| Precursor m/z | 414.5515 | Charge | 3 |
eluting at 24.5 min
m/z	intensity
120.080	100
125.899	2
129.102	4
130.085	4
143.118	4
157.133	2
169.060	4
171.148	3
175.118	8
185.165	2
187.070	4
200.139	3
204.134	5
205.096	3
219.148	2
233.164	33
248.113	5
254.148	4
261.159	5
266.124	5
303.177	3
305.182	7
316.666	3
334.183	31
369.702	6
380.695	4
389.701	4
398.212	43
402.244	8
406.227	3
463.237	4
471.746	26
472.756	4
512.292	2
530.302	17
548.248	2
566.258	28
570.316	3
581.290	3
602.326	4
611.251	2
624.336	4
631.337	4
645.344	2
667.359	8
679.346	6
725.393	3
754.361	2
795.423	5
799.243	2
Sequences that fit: {"EGLFGAHQVQR": 0.99}
Molecular formula: C54H84N18O16
Theoretical neutral mass: 1240.6313 Da
Mass error: +1.1 ppm
Explained intensity: 72%
Backbone bonds with an ion: 9 of 10
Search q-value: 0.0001
From protein: Spectrin alpha chain (spc-1, Q21408)
Position in protein: 266-276
Taxon: Caenorhabditis elegans
What each peak is: 120.080 -> F immonium | 169.060 -> b2-H2O | 175.118 -> y1 | 187.070 -> b2 | 205.096 -> int(FG) | 233.164 -> int(LF-CO) | 261.159 -> int(LF) | 266.124 -> int(HQ) | 303.177 -> y2 | 334.183 -> y5++ | 369.702 -> y6++ | 389.701 -> y7-NH3++ | 398.212 -> y7++ | 402.244 -> y3 | 463.237 -> y8-NH3++ | 471.746 -> y8++ | 512.292 -> y4-H2O | 530.302 -> y4 | 667.359 -> y5 | 795.423 -> y7

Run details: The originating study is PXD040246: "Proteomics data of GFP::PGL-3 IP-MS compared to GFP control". The sample is from Caenorhabditis elegans. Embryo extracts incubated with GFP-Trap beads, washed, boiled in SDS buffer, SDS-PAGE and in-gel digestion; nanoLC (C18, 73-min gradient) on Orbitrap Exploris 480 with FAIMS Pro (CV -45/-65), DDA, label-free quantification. Recorded for this sample: material: embryos; treatment: heat stress (26 °C); extract: GFP-Trap immunoprecipitation. Cleaved with trypsin. For these measurements the instrument was Orbitrap Exploris 480 and fragmentation was done by HCD.